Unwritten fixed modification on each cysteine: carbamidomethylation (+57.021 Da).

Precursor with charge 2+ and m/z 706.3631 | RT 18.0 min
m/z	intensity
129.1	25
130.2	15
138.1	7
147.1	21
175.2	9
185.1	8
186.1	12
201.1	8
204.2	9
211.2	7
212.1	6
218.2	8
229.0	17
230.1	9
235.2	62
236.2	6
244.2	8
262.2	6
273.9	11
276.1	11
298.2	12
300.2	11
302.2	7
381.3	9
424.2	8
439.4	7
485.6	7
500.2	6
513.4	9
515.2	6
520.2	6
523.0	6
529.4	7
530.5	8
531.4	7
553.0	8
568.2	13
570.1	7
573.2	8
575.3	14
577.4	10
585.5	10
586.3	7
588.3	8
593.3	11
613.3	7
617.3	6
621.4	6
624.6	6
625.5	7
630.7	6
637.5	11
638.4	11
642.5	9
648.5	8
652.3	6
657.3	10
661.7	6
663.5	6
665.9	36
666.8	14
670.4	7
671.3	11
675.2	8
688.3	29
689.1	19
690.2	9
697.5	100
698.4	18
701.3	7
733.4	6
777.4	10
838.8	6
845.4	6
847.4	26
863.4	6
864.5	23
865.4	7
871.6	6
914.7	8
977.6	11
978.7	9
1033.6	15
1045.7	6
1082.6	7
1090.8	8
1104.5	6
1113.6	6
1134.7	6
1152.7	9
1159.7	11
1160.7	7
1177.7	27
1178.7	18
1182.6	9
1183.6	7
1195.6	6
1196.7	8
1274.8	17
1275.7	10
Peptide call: HPSLISSDSNNLK
Match confidence: 99%
Competing matches: -
Formula: C59H98N18O22
Monoisotopic mass: 1410.7103 Da
Intensity explained: 36%
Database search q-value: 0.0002
From protein: Transmembrane protein 25 (TMEM25, Q86YD3)
Protein's organism: Homo sapiens
What each peak is: 129.1 -> y1-H2O, 147.1 -> y1, 235.2 -> b2, 530.5 -> b5-H2O, 575.3 -> y5, 617.3 -> b6-H2O, 697.5 -> prec-H2O++, 777.4 -> y7, 847.4 -> y8-NH3, 864.5 -> y8, 865.4 -> y8 isotope, 977.6 -> y9, 1090.8 -> y10, 1134.7 -> b11-H2O, 1152.7 -> b11, 1159.7 -> y11-H2O, 1177.7 -> y11, 1178.7 -> y11 isotope, 1274.8 -> y12, 1275.7 -> y12 isotope

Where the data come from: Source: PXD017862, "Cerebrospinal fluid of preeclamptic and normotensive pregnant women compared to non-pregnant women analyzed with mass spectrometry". Taxonomy: Homo sapiens. The study asks whether pregnancy-related proteins in cerebrospinal fluid are associated with preeclampsia. CSF collected at spinal anesthesia from preeclamptic women, normotensive pregnant women and non-pregnant women was compared by label-free proteomics. Conditions of this sample: material: cerebrospinal fluid; clinical group: preeclampsia. Digestion was done with trypsin. MS/MS acquired on Orbitrap Fusion Lumos. Low-resolution MS/MS; allow 0.5 m/z on fragment masses.